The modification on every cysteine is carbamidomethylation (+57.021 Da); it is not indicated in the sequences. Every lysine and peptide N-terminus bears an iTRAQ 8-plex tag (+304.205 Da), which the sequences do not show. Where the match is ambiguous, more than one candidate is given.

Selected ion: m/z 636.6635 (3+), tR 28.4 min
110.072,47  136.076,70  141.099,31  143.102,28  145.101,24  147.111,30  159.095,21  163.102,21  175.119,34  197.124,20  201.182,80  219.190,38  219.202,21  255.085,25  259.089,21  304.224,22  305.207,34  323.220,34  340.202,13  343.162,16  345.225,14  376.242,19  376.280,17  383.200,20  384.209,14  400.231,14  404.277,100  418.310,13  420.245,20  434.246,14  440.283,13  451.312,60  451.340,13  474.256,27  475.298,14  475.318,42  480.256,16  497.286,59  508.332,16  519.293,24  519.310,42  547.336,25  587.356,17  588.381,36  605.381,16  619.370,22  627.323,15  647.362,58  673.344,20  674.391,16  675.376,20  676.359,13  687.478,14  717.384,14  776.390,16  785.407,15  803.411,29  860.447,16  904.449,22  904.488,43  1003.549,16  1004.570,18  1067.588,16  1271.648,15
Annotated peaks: 175.119 [y1 +R]; 400.231 [y4 +PGA]; 497.286 [y5 +P]; 404.277 [b1 +V]; 475.318 [b2 +A]; 687.478 [b4 +LV]; 383.200 [y4-NH3]; 480.256 [y5-NH3]; 376.280 [a1]; 136.076 [Y immonium]
Best candidate: VALVYGQMN[+0.9840]EPPGAR isolated at M+1
How sure: unlikely
Alternatives: VALVYGQ[+0.9840]MNEPPGAR isolated at M+1 [unlikely]
Measured neutral mass: 1906.969 Da (M+1 peak)

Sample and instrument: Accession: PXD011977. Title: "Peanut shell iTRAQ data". Source species: Arachis hypogaea. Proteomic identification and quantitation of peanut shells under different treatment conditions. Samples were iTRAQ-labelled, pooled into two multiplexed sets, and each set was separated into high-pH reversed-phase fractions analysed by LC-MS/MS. Digestion was done with trypsin. The experiment used TripleTOF 5600 as its mass spectrometer.